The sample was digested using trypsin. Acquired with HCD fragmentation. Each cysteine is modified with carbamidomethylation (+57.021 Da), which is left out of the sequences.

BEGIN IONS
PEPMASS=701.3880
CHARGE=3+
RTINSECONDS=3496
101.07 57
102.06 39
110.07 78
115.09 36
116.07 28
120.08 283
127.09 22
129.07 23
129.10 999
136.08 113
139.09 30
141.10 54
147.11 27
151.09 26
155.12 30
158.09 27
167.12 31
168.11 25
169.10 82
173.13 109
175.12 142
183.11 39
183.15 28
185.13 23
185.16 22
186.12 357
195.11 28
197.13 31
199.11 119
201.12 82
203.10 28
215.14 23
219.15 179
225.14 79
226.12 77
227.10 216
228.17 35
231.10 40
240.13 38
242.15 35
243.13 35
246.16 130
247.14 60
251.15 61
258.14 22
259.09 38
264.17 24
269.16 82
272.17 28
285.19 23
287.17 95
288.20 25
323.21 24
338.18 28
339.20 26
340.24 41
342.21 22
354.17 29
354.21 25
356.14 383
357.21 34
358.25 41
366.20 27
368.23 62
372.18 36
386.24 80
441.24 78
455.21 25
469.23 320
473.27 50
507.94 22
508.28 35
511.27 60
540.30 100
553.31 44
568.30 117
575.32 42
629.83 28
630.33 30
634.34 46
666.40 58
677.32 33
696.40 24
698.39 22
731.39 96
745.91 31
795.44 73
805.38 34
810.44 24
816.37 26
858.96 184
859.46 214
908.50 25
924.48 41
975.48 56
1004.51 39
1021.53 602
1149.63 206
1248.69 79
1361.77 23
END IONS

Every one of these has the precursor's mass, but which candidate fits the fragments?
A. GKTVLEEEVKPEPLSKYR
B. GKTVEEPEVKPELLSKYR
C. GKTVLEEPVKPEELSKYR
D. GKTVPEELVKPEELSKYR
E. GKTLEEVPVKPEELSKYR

The answer is D.

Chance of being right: 99%
Explained peaks: {"102.06": "E immonium", "136.08": "Y immonium", "158.09": "y1-NH3", "168.11": "b2-H2O", "169.10": "b2-NH3", "175.12": "y1", "186.12": "b2", "242.15": "b5++", "269.16": "b3-H2O", "287.17": "b3", "338.18": "y2", "354.17": "int. EEL-H2O", "356.14": "int. PEE", "358.25": "a4", "368.23": "b4-H2O", "372.18": "int. EEL", "386.24": "b4", "455.21": "int. VPEE", "469.23": "int. PEEL", "511.27": "y8++", "553.31": "y4", "568.30": "int. PEELV", "575.32": "y9++", "666.40": "y5", "696.40": "int. PEELVK", "745.91": "y12++", "795.44": "y6", "810.44": "y13++", "858.96": "y14++", "859.46": "y14++ iso1", "908.50": "y15++", "924.48": "y7", "1004.51": "y8-NH3", "1021.53": "y8", "1149.63": "y9", "1248.69": "y10", "1361.77": "y11"}